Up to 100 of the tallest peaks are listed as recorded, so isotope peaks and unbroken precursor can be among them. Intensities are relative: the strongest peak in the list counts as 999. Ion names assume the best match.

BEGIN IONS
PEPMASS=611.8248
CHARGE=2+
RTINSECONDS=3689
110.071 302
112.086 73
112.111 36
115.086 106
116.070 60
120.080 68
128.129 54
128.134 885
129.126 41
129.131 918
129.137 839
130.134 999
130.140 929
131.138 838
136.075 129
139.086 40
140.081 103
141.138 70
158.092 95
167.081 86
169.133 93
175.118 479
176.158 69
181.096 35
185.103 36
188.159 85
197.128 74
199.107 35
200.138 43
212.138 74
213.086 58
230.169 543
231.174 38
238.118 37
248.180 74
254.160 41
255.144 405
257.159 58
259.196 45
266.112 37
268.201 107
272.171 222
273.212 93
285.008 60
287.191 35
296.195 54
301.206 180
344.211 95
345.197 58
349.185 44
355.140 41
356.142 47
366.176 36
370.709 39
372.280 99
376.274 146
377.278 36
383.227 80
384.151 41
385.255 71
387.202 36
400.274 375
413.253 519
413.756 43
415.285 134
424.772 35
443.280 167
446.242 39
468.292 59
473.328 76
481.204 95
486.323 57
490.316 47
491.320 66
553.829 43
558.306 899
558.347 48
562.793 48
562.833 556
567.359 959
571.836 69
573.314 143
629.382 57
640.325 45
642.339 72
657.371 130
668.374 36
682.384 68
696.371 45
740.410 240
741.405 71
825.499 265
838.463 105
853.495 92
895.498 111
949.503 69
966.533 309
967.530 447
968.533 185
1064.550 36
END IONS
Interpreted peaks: y1 +R (175.118), y2 +P (272.171), y3 +L (385.255), b1 +(+229.16)-G (287.191), b2 +G (344.211), b3 +V (443.280), b4 +D (558.306), b5 +V (657.371), y1-NH3 (158.092), y2-H2O (254.160), y2-NH3 (255.144), y4-H3PO4 (468.292), y5-H3PO4 (567.359), y6-H3PO4 (682.384), b6-H3PO4 (740.410), b7-H3PO4 (853.495), a1 (259.196), a3 (415.285), a5 (629.382), parent-H3PO4(2+) (562.833), immonium R-NH3 (112.086), tag ion (230.169), tag reporter (128.129), tag reporter (128.134), tag reporter (129.126), tag reporter (129.131), tag reporter (129.137), tag reporter (130.134), tag reporter (130.140), tag reporter (131.138), tag ion+i (231.174)
Best match: (+229.16)-GGVDVT(+79.97)LPR (very strong, 99%)
Elemental formula: C47[13C]4H89N13[15N]O18P | Share of listed intensity explained: 63% | Protein: Neuroblast differentiation-associated protein AHNAK (AHNAK, Q09666) | Position in protein: 585-593 | Taxon: Homo sapiens | Measured neutral mass: 1221.635 Da | Residues the ladder does not order: none

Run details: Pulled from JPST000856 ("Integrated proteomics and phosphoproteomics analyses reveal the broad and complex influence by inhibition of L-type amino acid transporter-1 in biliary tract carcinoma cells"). Organism(s): Homo sapiens. Experimental condition: strain: KKU-100; material: biliary tract cancer cells; extract: IMAC phosphopeptide enrichment. Digested with trypsin. Data acquired on Q Exactive.